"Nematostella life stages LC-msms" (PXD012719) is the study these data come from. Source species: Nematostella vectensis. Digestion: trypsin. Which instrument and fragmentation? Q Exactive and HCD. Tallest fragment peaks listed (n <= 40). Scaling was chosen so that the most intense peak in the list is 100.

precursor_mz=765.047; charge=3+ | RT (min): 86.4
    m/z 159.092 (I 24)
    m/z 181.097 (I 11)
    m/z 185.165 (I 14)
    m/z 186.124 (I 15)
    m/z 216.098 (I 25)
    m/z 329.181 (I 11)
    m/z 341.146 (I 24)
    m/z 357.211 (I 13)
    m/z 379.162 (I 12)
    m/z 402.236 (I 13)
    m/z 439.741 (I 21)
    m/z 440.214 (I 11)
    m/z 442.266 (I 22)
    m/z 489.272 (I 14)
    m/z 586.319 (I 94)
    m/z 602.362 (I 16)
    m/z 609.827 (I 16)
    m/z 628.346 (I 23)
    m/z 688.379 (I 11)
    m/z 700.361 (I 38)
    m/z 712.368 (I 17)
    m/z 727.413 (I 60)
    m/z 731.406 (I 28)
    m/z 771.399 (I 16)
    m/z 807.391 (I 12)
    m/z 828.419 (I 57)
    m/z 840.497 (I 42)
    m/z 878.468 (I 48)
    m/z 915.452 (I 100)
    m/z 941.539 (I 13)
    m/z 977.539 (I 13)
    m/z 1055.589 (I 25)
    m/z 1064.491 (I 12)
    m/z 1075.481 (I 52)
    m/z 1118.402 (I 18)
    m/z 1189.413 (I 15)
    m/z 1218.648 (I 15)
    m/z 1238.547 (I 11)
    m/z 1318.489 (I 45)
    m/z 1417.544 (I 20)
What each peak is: y4 489.272; y5 +P 586.319; y6 +N 700.361; y7 +A 771.399; y8 +G 828.419; y9 +S 915.452; y10 +C(cam) 1075.481; y11 +Y 1238.547; b3 +KEA 329.181; b4 +I 442.266; b5 +W 628.346; b6 +V 727.413; b7 +I 840.497; b8 +T 941.539; b9 +N 1055.589; b10 +Y 1218.648; b10^2 609.827; y3-17 357.211; int TN 216.098; int PDQ 341.146; int TNY 379.162; int PDQV 440.214; W immonium 159.092
Leading candidate: KEAIWVITNYC(cam)SGANPDQVK
Posterior probability: 99%
Chemical formula: C101H157N27O32S
Monoisotopic mass: 2292.1209 Da
Share of listed intensity explained: 68%
Cleavages seen: 14 of 19
Protein match: Importin subunit alpha (NEMVEDRAFT_v1g195115, A7T055)
Taxon: Nematostella vectensis
Neutral mass: 2292.119 Da